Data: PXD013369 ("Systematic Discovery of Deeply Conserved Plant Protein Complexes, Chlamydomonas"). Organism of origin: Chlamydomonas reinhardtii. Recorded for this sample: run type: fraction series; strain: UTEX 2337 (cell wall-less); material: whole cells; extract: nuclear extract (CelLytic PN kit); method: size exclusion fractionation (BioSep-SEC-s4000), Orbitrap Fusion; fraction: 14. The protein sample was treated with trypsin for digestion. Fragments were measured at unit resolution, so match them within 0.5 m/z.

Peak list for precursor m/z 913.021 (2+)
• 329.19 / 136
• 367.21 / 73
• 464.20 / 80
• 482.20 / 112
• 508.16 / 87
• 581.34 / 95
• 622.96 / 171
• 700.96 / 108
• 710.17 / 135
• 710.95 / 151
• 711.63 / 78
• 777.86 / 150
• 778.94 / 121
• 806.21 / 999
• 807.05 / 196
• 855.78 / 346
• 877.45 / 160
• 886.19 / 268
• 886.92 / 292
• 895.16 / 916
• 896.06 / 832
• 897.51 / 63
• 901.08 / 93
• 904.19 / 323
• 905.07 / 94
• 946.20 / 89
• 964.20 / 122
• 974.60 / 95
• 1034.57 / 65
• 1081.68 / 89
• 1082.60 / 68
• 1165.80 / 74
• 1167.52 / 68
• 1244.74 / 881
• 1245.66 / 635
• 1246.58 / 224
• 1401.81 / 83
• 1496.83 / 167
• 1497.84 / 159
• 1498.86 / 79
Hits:
1. DVPIGVPIHNIELVPGR	99%
PTMs: none; Elemental formula: C83H137N23O23; Explained intensity: 48%; Bonds covered: 8 of 16; Source protein: Uncharacterized protein (CHLRE_07g348850v5, A0A2K3DL58); Residues the ladder does not order: P3-I4, P7-I8, N10-V14, P15-R17
Fragment matches:
mz,ion
329.19,y3
897.51,y8
1034.57,y9
1244.74,y11
622.96,y11²⁺
700.96,y13²⁺
806.21,y15²⁺
855.78,y16²⁺
482.20,b5
581.34,b6
1496.83,b14
464.20,b5-H2O
904.19,prec-H2O²⁺
1245.66,y11 M+1
1497.84,b14 M+1